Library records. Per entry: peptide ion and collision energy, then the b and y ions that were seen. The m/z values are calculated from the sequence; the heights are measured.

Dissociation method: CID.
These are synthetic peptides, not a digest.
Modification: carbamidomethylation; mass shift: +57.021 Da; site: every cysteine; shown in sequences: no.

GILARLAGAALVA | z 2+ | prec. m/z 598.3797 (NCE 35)
```text
(189.12,30) (y2)
(284.20,10) (b3)
(302.21,20) (y3)
(355.23,10) (b4)
(373.24,30) (y4)
(412.26,40) (b9++)
(447.78,40) (b10++)
(501.30,50) (y6)
(504.32,350) (b11++)
(511.34,30) (b5)
(513.33,20) (y11++)
(553.86,999) (b12++)
(569.87,40) (y12++)
(572.34,40) (y7)
(624.42,10) (b6)
(695.46,90) (b7)
(752.48,20) (b8)
(823.51,110) (b9)
(894.55,110) (b10)
(1007.64,140) (b11)
```

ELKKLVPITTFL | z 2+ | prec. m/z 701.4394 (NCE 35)
```text
(243.13,24) (b2)
(279.17,244) (y2)
(371.23,24) (b3)
(380.22,73) (y3)
(481.27,219) (y4)
(499.32,73) (b4)
(511.83,366) (b9++)
(516.33,49) (y9++)
(562.36,171) (b10++)
(580.38,146) (y10++)
(594.35,195) (y5)
(612.41,536) (b5)
(635.89,999) (b11++)
(636.92,487) (y11++)
(691.40,999) (y6)
(711.48,999) (b6)
(790.47,195) (y7)
(808.53,49) (b7)
(903.55,219) (y8)
(921.61,317) (b8)
(1022.66,317) (b9)
(1031.65,146) (y9)
(1123.71,195) (b10)
(1159.74,49) (y10)
```

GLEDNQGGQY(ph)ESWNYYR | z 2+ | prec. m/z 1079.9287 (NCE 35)
```text
(338.18,190) (y2)
(415.18,20) (b4)
(501.25,330) (y3)
(529.23,60) (b5)
(615.29,889) (y4)
(630.74,20) (y8++)
(657.28,110) (b6)
(714.31,60) (b7)
(751.79,20) (y11++)
(771.33,30) (b8)
(801.37,539) (y5)
(815.82,120) (y12++)
(872.84,470) (y13++)
(888.40,889) (y6)
(899.39,130) (b9)
(930.35,260) (y14++)
(994.88,270) (y15++)
(1017.44,589) (y7)
(1051.42,40) (y16++)
(1142.42,150) (b10)
(1260.47,559) (y8)
(1271.46,290) (b11)
(1358.49,140) (b12)
(1388.53,60) (y9)
(1445.55,450) (y10)
(1502.57,999) (y11)
(1544.57,170) (b13)
(1630.63,10) (y12)
(1658.61,110) (b14)
(1744.68,30) (y13)
(1821.68,150) (b15)
(1859.70,20) (y14)
(1984.74,90) (b16)
```

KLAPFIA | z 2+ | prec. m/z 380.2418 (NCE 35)
```text
(203.14,70) (y2)
(242.19,30) (b2)
(313.22,180) (b3)
(335.72,989) (b6++)
(350.21,10) (y3)
(447.26,260) (y4)
(518.30,60) (y5)
(557.34,440) (b5)
(670.43,999) (b6)
```

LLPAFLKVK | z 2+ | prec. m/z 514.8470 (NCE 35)
```text
(227.18,50) (b2)
(401.76,999) (y7++)
(458.30,20) (y8++)
(487.36,10) (y4)
(634.43,20) (y5)
(705.47,10) (y6)
(802.52,280) (y7)
```

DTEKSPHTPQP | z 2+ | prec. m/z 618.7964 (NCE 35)
```text
(217.08,20) (b2)
(341.18,170) (y3)
(346.12,20) (b3)
(442.23,70) (y4)
(446.24,30) (y8++)
(448.71,20) (b8++)
(474.22,50) (b4)
(497.24,20) (b9++)
(510.76,40) (y9++)
(561.25,999) (b5)
(579.29,50) (y5)
(658.30,60) (b6)
(676.34,100) (y6)
(763.37,130) (y7)
(795.36,100) (b7)
(891.47,40) (y8)
(896.41,350) (b8)
(1020.51,20) (y9)
(1121.56,30) (y10)
```

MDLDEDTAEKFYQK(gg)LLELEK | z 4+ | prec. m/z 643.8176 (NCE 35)
```text
(247.07,60) (b2)
(360.16,20) (b3)
(389.24,30) (y3)
(475.19,20) (b4)
(493.80,40) (y7++)
(518.28,80) (y4)
(557.83,30) (y8++)
(561.31,10) (y12+++)
(574.74,10) (b10++)
(584.99,20) (y13+++)
(604.23,20) (b5)
(610.27,30) (b14+++)
(618.67,60) (y14+++)
(631.37,170) (y5)
(700.03,50) (y16+++)
(712.89,20) (y10++)
(719.26,40) (b6)
(728.68,10) (b17+++)
(729.81,10) (b12++)
(738.37,290) (y17+++)
(744.45,80) (y6)
(766.37,10) (b18+++)
(776.94,969) (y11++)
(793.84,20) (b13++)
(814.41,999) (y19+++)
(820.30,20) (b7)
(841.46,90) (y12++)
(876.98,90) (y13++)
(914.91,10) (b14++)
(927.50,50) (y14++)
(985.02,60) (y15++)
(986.59,30) (y7)
(1049.54,50) (y16++)
(1107.05,100) (y17++)
(1148.48,10) (b10)
```

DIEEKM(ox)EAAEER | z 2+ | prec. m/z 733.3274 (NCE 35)
```text
(229.12,43) (b2)
(304.16,608) (y2)
(358.16,174) (b3)
(433.20,174) (y3)
(487.20,174) (b4)
(490.23,348) (y8++)
(504.24,434) (y4)
(554.75,391) (y9++)
(575.28,521) (y5)
(615.30,130) (b5)
(619.27,348) (y10++)
(675.81,999) (y11++)
(704.32,478) (y6)
(762.33,87) (b6)
(851.36,912) (y7)
(891.38,130) (b7)
(962.41,130) (b8)
(979.45,521) (y8)
(1033.45,43) (b9)
(1108.49,217) (y9)
(1162.49,217) (b10)
(1237.54,87) (y10)
(1291.54,130) (b11)
```

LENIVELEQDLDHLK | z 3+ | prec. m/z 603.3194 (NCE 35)
```text
(243.13,90) (b2)
(357.18,40) (b3)
(470.26,30) (b4)
(512.28,10) (y4)
(555.79,30) (y9++)
(569.33,20) (b5)
(620.31,40) (y10++)
(625.37,10) (y5)
(669.85,250) (y11++)
(698.37,10) (b6)
(726.39,90) (y12++)
(740.39,20) (y6)
(774.88,30) (b13++)
(783.41,999) (y13++)
(847.93,190) (y14++)
(868.45,10) (y7)
```

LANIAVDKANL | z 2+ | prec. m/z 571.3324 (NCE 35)
```text
(185.13,40) (b2)
(246.14,60) (y2)
(299.17,220) (b3)
(317.18,20) (y3)
(412.26,270) (b4)
(413.25,90) (b8++)
(445.28,90) (y4)
(448.76,30) (b9++)
(479.27,90) (y9++)
(483.29,330) (b5)
(505.79,420) (b10++)
(514.79,70) (y10++)
(560.30,280) (y5)
(582.36,100) (b6)
(659.37,509) (y6)
(697.39,80) (b7)
(730.41,999) (y7)
(825.48,70) (b8)
(843.49,90) (y8)
(896.52,260) (b9)
(957.54,110) (y9)
(1010.56,80) (b10)
(1028.57,20) (y10)
```

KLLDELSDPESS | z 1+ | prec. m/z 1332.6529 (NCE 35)
```text
(419.18,40) (y4)
(470.30,60) (b4)
(599.34,50) (b5)
(712.42,130) (b6)
(734.32,10) (y7)
(799.46,80) (b7)
(863.36,30) (y8)
(914.48,999) (b8)
(1140.58,50) (b10)
(1227.61,40) (b11)
```

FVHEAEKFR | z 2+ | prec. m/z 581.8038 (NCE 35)
```text
(175.12,10) (y1)
(322.19,30) (y2)
(384.20,100) (b3)
(450.28,110) (y3)
(458.74,999) (y7++)
(508.27,70) (y8++)
(513.25,80) (b4)
(650.36,190) (y5)
(713.33,60) (b6)
(779.40,210) (y6)
(841.42,20) (b7)
(916.46,110) (y7)
(988.49,20) (b8)
```

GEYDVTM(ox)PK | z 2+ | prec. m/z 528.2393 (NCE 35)
```text
(187.07,160) (b2)
(244.17,330) (y2)
(350.13,170) (b3)
(391.20,340) (y3)
(435.21,999) (y7++)
(465.16,150) (b4)
(492.25,869) (y4)
(499.73,20) (y8++)
(564.23,629) (b5)
(591.32,230) (y5)
(665.28,240) (b6)
(706.34,529) (y6)
(812.31,509) (b7)
(869.41,709) (y7)
```